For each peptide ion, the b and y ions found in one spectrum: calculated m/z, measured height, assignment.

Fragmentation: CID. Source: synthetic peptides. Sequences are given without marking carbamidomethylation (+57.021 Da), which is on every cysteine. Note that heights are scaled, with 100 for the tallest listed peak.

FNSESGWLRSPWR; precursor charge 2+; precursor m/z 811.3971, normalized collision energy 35
mz 262.119 intensity 5 "b2"
mz 349.151 intensity 4 "b3"
mz 361.198 intensity 1 "y2"
mz 458.251 intensity 23 "y3"
mz 478.193 intensity 3 "b4"
mz 500.777 intensity 5 "y7++"
mz 529.288 intensity 12 "y8++"
mz 539.259 intensity 3 "b9++"
mz 545.283 intensity 44 "y4"
mz 565.225 intensity 6 "b5"
mz 572.804 intensity 100 "y9++"
mz 622.247 intensity 4 "b6"
mz 631.302 intensity 2 "b11++"
mz 637.325 intensity 15 "y10++"
mz 680.841 intensity 27 "y11++"
mz 701.384 intensity 7 "y5"
mz 724.341 intensity 4 "b12++"
mz 737.863 intensity 11 "y12++"
mz 921.410 intensity 4 "b8"
mz 1000.548 intensity 2 "y7"
mz 1057.569 intensity 2 "y8"
mz 1077.511 intensity 26 "b9"
mz 1144.601 intensity 4 "y9"
mz 1164.543 intensity 16 "b10"
mz 1261.596 intensity 2 "b11"
mz 1360.676 intensity 1 "y11"
mz 1447.675 intensity 24 "b12"
mz 1474.719 intensity 3 "y12"

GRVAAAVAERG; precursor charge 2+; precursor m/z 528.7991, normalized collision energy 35
mz 214.130 intensity 22 "b2"
mz 228.140 intensity 1 "b5++"
mz 232.140 intensity 37 "y2"
mz 263.658 intensity 1 "b6++"
mz 266.148 intensity 1 "y5++"
mz 313.193 intensity 9 "b7++"
mz 313.198 intensity 9 "b3"
mz 337.185 intensity 1 "y7++"
mz 348.711 intensity 3 "b8++"
mz 361.183 intensity 6 "y3"
mz 384.235 intensity 7 "b4"
mz 413.233 intensity 2 "b9++"
mz 422.238 intensity 2 "y9++"
mz 432.220 intensity 27 "y4"
mz 455.272 intensity 12 "b5"
mz 491.283 intensity 65 "b10++"
mz 500.288 intensity 45 "y10++"
mz 531.289 intensity 1 "y5"
mz 602.326 intensity 53 "y6"
mz 625.378 intensity 66 "b7"
mz 673.363 intensity 57 "y7"
mz 696.415 intensity 55 "b8"
mz 744.400 intensity 73 "y8"
mz 825.458 intensity 86 "b9"
mz 843.468 intensity 100 "y9"
mz 981.559 intensity 1 "b10"

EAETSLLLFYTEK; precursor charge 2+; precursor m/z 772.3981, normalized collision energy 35
mz 276.155 intensity 2 "y2"
mz 330.130 intensity 1 "b3"
mz 377.203 intensity 14 "y3"
mz 431.177 intensity 2 "b4"
mz 518.209 intensity 2 "b5"
mz 540.266 intensity 42 "y4"
mz 557.313 intensity 1 "y9++"
mz 607.837 intensity 2 "y10++"
mz 631.293 intensity 7 "b6"
mz 672.358 intensity 3 "y11++"
mz 687.335 intensity 57 "y5"
mz 707.877 intensity 2 "y12++"
mz 744.377 intensity 100 "b7"
mz 800.419 intensity 40 "y6"
mz 857.461 intensity 19 "b8"
mz 913.503 intensity 36 "y7"
mz 1004.530 intensity 17 "b9"
mz 1026.587 intensity 15 "y8"
mz 1113.619 intensity 11 "y9"
mz 1167.593 intensity 13 "b10"
mz 1214.667 intensity 6 "y10"
mz 1268.641 intensity 4 "b11"
mz 1343.709 intensity 4 "y11"
mz 1397.683 intensity 3 "b12"
mz 1414.746 intensity 1 "y12"

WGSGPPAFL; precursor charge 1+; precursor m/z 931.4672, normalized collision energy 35
mz 279.170 intensity 1 "y2"
mz 331.140 intensity 1 "b3"
mz 350.207 intensity 1 "y3"
mz 447.260 intensity 7 "y4"
mz 485.214 intensity 3 "b5"
mz 544.313 intensity 100 "y5"
mz 582.267 intensity 2 "b6"
mz 601.334 intensity 27 "y6"
mz 653.304 intensity 38 "b7"
mz 688.366 intensity 18 "y7"
mz 745.388 intensity 7 "y8"
mz 800.373 intensity 86 "b8"

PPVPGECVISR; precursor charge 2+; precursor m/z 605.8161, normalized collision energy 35
mz 175.119 intensity 1 "y1"
mz 195.113 intensity 2 "b2"
mz 262.151 intensity 1 "y2"
mz 294.181 intensity 17 "b3"
mz 375.235 intensity 1 "y3"
mz 382.192 intensity 1 "y6++"
mz 391.234 intensity 1 "b4"
mz 448.255 intensity 1 "b5"
mz 459.229 intensity 42 "y8++"
mz 474.303 intensity 1 "y4"
mz 508.763 intensity 8 "y9++"
mz 557.290 intensity 7 "y10++"
mz 577.298 intensity 2 "b6"
mz 634.334 intensity 5 "y5"
mz 737.329 intensity 1 "b7"
mz 763.377 intensity 2 "y6"
mz 820.398 intensity 6 "y7"
mz 836.397 intensity 1 "b8"
mz 917.451 intensity 100 "y8"
mz 949.481 intensity 2 "b9"
mz 1016.519 intensity 10 "y9"
mz 1036.513 intensity 3 "b10"
mz 1113.572 intensity 8 "y10"

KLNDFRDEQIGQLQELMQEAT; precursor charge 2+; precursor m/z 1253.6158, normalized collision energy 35
mz 356.229 intensity 1 "b3"
mz 448.204 intensity 1 "y4"
mz 471.256 intensity 15 "b4"
mz 579.244 intensity 2 "y5"
mz 618.325 intensity 1 "b5"
mz 630.323 intensity 2 "b10++"
mz 658.833 intensity 1 "b11++"
mz 692.328 intensity 2 "y6"
mz 774.426 intensity 6 "b6"
mz 779.405 intensity 2 "b13++"
mz 821.371 intensity 3 "y7"
mz 843.434 intensity 2 "b14++"
mz 889.453 intensity 33 "b7"
mz 907.955 intensity 7 "b15++"
mz 949.430 intensity 5 "y8"
mz 964.497 intensity 14 "b16++"
mz 1018.491 intensity 23 "y17++"
mz 1018.495 intensity 23 "b8"
mz 1030.017 intensity 26 "b17++"
mz 1062.514 intensity 5 "y9"
mz 1094.047 intensity 34 "b18++"
mz 1133.026 intensity 5 "y19++"
mz 1146.554 intensity 22 "b9"
mz 1158.568 intensity 47 "b19++"
mz 1189.568 intensity 5 "y20++"
mz 1190.572 intensity 5 "y10"
mz 1194.087 intensity 100 "b20++"
mz 1259.638 intensity 13 "b10"

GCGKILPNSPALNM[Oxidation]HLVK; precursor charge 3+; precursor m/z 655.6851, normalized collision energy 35
mz 202.092 intensity 1 "b4++"
mz 218.059 intensity 2 "b2"
mz 246.181 intensity 7 "y2"
mz 248.666 intensity 1 "y4++"
mz 258.634 intensity 1 "b5++"
mz 275.081 intensity 1 "b3"
mz 315.176 intensity 1 "b6++"
mz 322.183 intensity 1 "y5++"
mz 359.265 intensity 3 "y3"
mz 363.702 intensity 4 "b7++"
mz 379.205 intensity 2 "y6++"
mz 403.176 intensity 3 "b4"
mz 420.723 intensity 3 "b8++"
mz 435.747 intensity 7 "y7++"
mz 464.239 intensity 14 "b9++"
mz 471.266 intensity 3 "y8++"
mz 496.324 intensity 7 "y4"
mz 512.766 intensity 3 "b10++"
mz 516.260 intensity 10 "b5"
mz 519.792 intensity 100 "y9++"
mz 548.284 intensity 6 "b11++"
mz 563.308 intensity 26 "y10++"
mz 604.826 intensity 3 "b12++"
mz 620.329 intensity 4 "y11++"
mz 629.344 intensity 44 "b6"
mz 643.360 intensity 8 "y5"
mz 661.848 intensity 1 "b13++"
mz 668.856 intensity 24 "y12++"
mz 725.398 intensity 9 "y13++"
mz 726.397 intensity 12 "b7"
mz 735.366 intensity 3 "b14++"
mz 757.403 intensity 26 "y6"
mz 781.940 intensity 15 "y14++"
mz 803.895 intensity 9 "b15++"
mz 840.440 intensity 15 "b8"
mz 845.987 intensity 3 "y15++"
mz 860.437 intensity 23 "b16++"
mz 870.487 intensity 32 "y7"
mz 874.498 intensity 22 "y16++"
mz 909.971 intensity 28 "b17++"
mz 927.472 intensity 37 "b9"
mz 941.524 intensity 13 "y8"
mz 954.513 intensity 1 "y17++"
mz 1024.524 intensity 1 "b10"
mz 1038.576 intensity 29 "y9"
mz 1095.562 intensity 3 "b11"
mz 1125.609 intensity 3 "y10"
mz 1208.646 intensity 1 "b12"
mz 1239.651 intensity 1 "y11"
mz 1322.688 intensity 1 "b13"
mz 1336.704 intensity 1 "y12"
mz 1469.724 intensity 1 "b14"

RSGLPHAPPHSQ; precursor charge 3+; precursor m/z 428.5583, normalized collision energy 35
mz 147.076 intensity 3 "y1"
mz 151.085 intensity 1 "b3++"
mz 234.108 intensity 12 "y2"
mz 244.140 intensity 1 "b2"
mz 256.153 intensity 3 "b5++"
mz 283.140 intensity 4 "y5++"
mz 318.659 intensity 1 "y6++"
mz 324.682 intensity 100 "b6++"
mz 360.201 intensity 52 "b7++"
mz 371.167 intensity 3 "y3"
mz 387.188 intensity 1 "y7++"
mz 408.727 intensity 5 "b8++"
mz 414.246 intensity 17 "b4"
mz 435.714 intensity 1 "y8++"
mz 457.254 intensity 2 "b9++"
mz 468.220 intensity 3 "y4"
mz 492.257 intensity 1 "y9++"
mz 511.299 intensity 19 "b5"
mz 520.767 intensity 1 "y10++"
mz 525.783 intensity 37 "b10++"
mz 564.283 intensity 2 "y11++"
mz 565.273 intensity 49 "y5"
mz 569.299 intensity 10 "b11++"
mz 636.310 intensity 18 "y6"
mz 648.358 intensity 4 "b6"
mz 719.395 intensity 10 "b7"
mz 773.369 intensity 1 "y7"
mz 816.448 intensity 1 "b8"
mz 870.422 intensity 1 "y8"
mz 913.500 intensity 1 "b9"
mz 1127.559 intensity 1 "y11"

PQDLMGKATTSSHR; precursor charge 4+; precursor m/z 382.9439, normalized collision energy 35
mz 156.593 intensity 11 "y2++"
mz 162.752 intensity 1 "y4+++"
mz 175.119 intensity 12 "y1"
mz 196.435 intensity 1 "y5+++"
mz 200.109 intensity 11 "y3++"
mz 226.119 intensity 14 "b2"
mz 230.117 intensity 2 "y6+++"
mz 243.625 intensity 15 "y4++"
mz 253.796 intensity 1 "y7+++"
mz 294.148 intensity 11 "y5++"
mz 296.495 intensity 2 "y8+++"
mz 312.178 intensity 31 "y2"
mz 315.502 intensity 10 "y9+++"
mz 341.146 intensity 32 "b3"
mz 344.672 intensity 9 "y6++"
mz 359.182 intensity 11 "y10+++"
mz 396.877 intensity 28 "y11+++"
mz 399.210 intensity 51 "y3"
mz 421.215 intensity 5 "b8++"
mz 435.219 intensity 20 "y12+++"
mz 444.238 intensity 6 "y8++"
mz 452.219 intensity 8 "b13+++"
mz 454.230 intensity 43 "b4"
mz 471.739 intensity 51 "b9++"
mz 472.749 intensity 100 "y9++"
mz 477.905 intensity 11 "y13+++"
mz 486.242 intensity 29 "y4"
mz 522.263 intensity 4 "b10++"
mz 538.269 intensity 39 "y10++"
mz 585.270 intensity 16 "b5"
mz 587.290 intensity 10 "y5"
mz 594.811 intensity 3 "y11++"
mz 609.295 intensity 1 "b12++"
mz 642.292 intensity 5 "b6"
mz 652.325 intensity 2 "y12++"
mz 677.825 intensity 1 "b13++"
mz 688.337 intensity 3 "y6"
mz 716.354 intensity 1 "y13++"
mz 759.374 intensity 4 "y7"
mz 770.387 intensity 2 "b7"
mz 841.424 intensity 1 "b8"
mz 887.469 intensity 1 "y8"
mz 944.491 intensity 1 "y9"

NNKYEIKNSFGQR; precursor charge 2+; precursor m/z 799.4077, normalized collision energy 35
mz 229.093 intensity 1 "b2"
mz 303.178 intensity 2 "y2"
mz 357.188 intensity 9 "b3"
mz 360.199 intensity 12 "y3"
mz 418.722 intensity 2 "y7++"
mz 507.267 intensity 15 "y4"
mz 520.251 intensity 29 "b4"
mz 546.278 intensity 1 "b9++"
mz 594.299 intensity 30 "y5"
mz 619.812 intensity 3 "b10++"
mz 621.317 intensity 12 "y10++"
mz 648.323 intensity 4 "b11++"
mz 649.294 intensity 26 "b5"
mz 685.365 intensity 83 "y11++"
mz 708.342 intensity 97 "y6"
mz 712.352 intensity 4 "b12++"
mz 742.386 intensity 14 "y12++"
mz 762.378 intensity 35 "b6"
mz 836.437 intensity 91 "y7"
mz 890.473 intensity 15 "b7"
mz 949.521 intensity 72 "y8"
mz 1004.516 intensity 6 "b8"
mz 1078.564 intensity 84 "y9"
mz 1091.548 intensity 5 "b9"
mz 1238.616 intensity 5 "b10"
mz 1241.627 intensity 100 "y10"
mz 1295.638 intensity 4 "b11"
mz 1369.722 intensity 3 "y11"
mz 1423.696 intensity 6 "b12"